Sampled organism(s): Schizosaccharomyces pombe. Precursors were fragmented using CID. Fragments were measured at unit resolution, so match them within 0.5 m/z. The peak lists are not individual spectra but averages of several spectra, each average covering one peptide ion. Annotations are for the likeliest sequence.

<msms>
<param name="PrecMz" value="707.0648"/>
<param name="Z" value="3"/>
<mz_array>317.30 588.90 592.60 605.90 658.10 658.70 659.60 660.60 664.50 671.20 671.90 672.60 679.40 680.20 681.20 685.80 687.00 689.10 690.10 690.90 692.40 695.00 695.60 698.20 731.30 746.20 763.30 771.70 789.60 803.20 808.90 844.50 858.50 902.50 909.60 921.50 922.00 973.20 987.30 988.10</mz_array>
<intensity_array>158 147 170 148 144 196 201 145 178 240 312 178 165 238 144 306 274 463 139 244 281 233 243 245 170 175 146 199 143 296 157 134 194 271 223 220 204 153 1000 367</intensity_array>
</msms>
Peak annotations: 317.30 -> y3, 659.60 -> y7, 909.60 -> y9, 605.90 -> b12^2, 731.30 -> b14^2, 808.90 -> b16^2, 858.50 -> b17^2, 987.30 -> b20^2
Candidate peptides:
* GPLLNAPTLYGIYSGVVSGIK - low